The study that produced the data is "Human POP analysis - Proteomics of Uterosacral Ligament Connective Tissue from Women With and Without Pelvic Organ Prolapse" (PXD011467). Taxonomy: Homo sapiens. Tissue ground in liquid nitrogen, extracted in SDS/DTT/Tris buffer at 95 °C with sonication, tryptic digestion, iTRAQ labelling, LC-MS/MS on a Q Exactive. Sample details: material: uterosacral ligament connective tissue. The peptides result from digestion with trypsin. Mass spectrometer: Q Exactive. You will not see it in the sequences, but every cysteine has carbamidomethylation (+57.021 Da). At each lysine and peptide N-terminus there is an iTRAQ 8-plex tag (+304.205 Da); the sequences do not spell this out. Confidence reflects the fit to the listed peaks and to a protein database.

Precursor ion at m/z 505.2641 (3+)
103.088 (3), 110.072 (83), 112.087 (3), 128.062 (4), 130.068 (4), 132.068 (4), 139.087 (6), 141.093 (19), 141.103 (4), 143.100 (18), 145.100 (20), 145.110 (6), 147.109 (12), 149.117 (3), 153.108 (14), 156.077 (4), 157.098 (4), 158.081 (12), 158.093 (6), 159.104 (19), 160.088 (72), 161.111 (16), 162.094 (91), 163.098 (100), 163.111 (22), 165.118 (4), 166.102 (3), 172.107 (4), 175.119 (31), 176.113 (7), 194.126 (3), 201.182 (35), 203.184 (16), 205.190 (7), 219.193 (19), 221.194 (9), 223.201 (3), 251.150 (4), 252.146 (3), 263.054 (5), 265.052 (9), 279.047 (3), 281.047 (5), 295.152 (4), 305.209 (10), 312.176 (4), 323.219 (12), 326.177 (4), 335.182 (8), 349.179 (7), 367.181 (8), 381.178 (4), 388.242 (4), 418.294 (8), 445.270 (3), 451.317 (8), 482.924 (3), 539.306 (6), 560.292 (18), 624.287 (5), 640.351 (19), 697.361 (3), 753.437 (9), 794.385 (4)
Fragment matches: 110.072 [imm H], 175.119 [y1], 640.351 [y5], 305.209 [whole tag], 753.437 [y6], 539.306 [y4], 158.093 [y1-NH3], 624.287 [b3], 381.178 [b4(2+)], 312.176 [y2], 295.152 [y2-NH3], 112.087 [imm R-NH3], 697.361 [b4-CH4SO], 445.270 [b2-CH4SO]
Rank 1: M(ox)GDHLTNLHR, probability 0.75
Precursor neutral mass: 1512.770 Da